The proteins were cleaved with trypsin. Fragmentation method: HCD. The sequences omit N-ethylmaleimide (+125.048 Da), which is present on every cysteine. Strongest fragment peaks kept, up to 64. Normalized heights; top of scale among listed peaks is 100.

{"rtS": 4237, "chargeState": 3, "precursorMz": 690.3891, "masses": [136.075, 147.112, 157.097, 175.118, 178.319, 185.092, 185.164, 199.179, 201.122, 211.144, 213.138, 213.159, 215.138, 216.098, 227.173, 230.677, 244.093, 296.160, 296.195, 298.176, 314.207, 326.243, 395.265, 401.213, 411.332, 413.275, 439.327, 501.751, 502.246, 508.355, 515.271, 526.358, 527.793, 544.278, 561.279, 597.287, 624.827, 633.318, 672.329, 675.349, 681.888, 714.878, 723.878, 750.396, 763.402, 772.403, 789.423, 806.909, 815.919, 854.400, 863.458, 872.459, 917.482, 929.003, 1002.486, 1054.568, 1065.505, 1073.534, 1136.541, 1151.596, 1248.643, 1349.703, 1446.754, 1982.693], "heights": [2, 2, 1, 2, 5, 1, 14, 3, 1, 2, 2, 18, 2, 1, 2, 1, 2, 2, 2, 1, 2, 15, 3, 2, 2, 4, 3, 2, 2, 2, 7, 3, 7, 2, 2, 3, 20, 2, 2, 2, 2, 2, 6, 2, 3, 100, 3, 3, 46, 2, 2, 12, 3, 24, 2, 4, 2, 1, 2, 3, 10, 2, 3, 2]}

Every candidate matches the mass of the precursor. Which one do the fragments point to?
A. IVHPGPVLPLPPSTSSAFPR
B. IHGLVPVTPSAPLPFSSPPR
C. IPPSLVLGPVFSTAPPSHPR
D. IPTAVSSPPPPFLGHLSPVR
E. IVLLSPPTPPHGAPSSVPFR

Best fit: E
A count of matched b and y ions gives 3 for A, 1 for B, 4 for C, 2 for D and 18 for E.

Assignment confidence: very strong, 99%
Interpreted peaks: [(157.097, "internal SP-CO"), (175.118, "y1"), (185.092, "internal SP"), (185.164, "a2"), (199.179, "internal LL-CO"), (201.122, "internal LS"), (213.159, "b2"), (227.173, "internal LL"), (296.160, "internal PPT"), (296.195, "internal LLS-H2O"), (298.176, "internal LSP"), (314.207, "internal LLS"), (326.243, "b3"), (411.332, "a4"), (413.275, "internal VLLS"), (439.327, "b4"), (526.358, "b5"), (624.827, "y12²⁺"), (675.349, "y13²⁺"), (714.878, "y14-H2O²⁺"), (723.878, "y14²⁺"), (763.402, "y15-H2O²⁺"), (772.403, "y15²⁺"), (789.423, "y7"), (806.909, "y16-H2O²⁺"), (815.919, "y16²⁺"), (863.458, "y17-H2O²⁺"), (872.459, "y17²⁺"), (917.482, "y9"), (929.003, "y18²⁺"), (1151.596, "y11"), (1248.643, "y12"), (1349.703, "y13"), (1446.754, "y14")]